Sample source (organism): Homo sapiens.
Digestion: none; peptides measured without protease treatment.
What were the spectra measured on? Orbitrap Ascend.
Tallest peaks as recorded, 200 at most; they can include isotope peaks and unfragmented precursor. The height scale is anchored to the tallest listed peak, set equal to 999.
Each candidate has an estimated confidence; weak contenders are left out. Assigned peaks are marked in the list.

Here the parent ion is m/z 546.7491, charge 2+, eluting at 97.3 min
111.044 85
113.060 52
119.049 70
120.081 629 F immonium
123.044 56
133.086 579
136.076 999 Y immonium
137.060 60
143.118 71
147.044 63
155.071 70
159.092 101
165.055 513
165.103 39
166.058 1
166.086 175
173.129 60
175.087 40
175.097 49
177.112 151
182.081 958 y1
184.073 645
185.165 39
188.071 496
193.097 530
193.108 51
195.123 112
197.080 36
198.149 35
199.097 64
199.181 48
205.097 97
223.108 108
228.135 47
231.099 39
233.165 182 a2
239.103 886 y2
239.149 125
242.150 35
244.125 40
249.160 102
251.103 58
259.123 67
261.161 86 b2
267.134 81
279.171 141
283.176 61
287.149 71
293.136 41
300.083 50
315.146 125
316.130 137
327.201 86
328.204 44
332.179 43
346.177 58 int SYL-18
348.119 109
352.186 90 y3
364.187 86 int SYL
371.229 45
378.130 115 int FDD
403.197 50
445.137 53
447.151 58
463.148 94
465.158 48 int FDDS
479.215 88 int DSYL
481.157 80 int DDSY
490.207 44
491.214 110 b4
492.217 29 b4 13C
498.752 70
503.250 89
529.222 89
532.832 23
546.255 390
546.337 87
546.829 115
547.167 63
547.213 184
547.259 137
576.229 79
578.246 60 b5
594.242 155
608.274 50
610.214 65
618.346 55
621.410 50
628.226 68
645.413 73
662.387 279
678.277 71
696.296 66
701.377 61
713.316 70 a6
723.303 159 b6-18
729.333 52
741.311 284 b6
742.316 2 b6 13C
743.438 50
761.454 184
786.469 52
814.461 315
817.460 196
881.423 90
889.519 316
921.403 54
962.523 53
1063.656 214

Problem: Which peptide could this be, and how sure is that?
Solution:
  IFDDSYLGY (99%)

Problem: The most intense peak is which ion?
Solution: The signal at m/z 136.076 corresponds to Y immonium, namely the immonium ion of tyrosine.